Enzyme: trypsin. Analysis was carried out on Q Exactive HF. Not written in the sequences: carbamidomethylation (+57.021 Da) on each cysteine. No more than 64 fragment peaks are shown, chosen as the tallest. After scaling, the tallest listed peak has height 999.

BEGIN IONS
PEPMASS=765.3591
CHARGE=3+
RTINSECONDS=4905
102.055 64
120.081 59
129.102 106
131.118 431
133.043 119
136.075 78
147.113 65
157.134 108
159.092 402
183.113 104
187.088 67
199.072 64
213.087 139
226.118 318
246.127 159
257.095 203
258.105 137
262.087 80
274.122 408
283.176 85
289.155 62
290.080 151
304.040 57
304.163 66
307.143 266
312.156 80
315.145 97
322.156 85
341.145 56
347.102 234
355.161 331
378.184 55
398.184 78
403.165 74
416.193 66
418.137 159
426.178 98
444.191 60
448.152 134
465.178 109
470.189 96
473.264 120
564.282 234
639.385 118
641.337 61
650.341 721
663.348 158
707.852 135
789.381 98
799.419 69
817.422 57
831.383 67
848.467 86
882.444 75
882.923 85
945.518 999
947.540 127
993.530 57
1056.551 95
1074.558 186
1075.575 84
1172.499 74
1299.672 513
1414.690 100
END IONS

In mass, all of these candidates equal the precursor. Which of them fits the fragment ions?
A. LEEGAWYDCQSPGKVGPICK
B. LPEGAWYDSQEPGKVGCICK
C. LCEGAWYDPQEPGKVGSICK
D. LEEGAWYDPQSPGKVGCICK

Choice C, LCEGAWYDPQEPGKVGSICK.

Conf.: very high
Explained peaks:
m/z 147.113: y1
m/z 307.143: y2
m/z 564.282: y5
m/z 663.348: y6
m/z 848.467: y8
m/z 945.518: y9
m/z 473.264: y9(2+)
m/z 1074.558: y10
m/z 1299.672: y12
m/z 650.341: y12(2+)
m/z 1414.690: y13
m/z 707.852: y13(2+)
m/z 789.381: y14(2+)
m/z 274.122: b2
m/z 403.165: b3
m/z 129.102: y1-H2O
m/z 1056.551: y10-H2O
m/z 641.337: y12-H2O(2+)
m/z 246.127: a2
m/z 213.087: int(DP)
m/z 226.118: int(PQ)
m/z 262.087: int(CE-CO)
m/z 283.176: int(PGK)
m/z 290.080: int(CE)
m/z 315.145: int(GAW)
m/z 341.145: int(DPQ)
m/z 347.102: int(CEG)
m/z 355.161: int(PQE)
m/z 418.137: int(CEGA)
m/z 465.178: int(WYD)
m/z 470.189: int(DPQE)
m/z 102.055: imm. E
m/z 133.043: imm. C(cam)
m/z 136.075: imm. Y
m/z 159.092: imm. W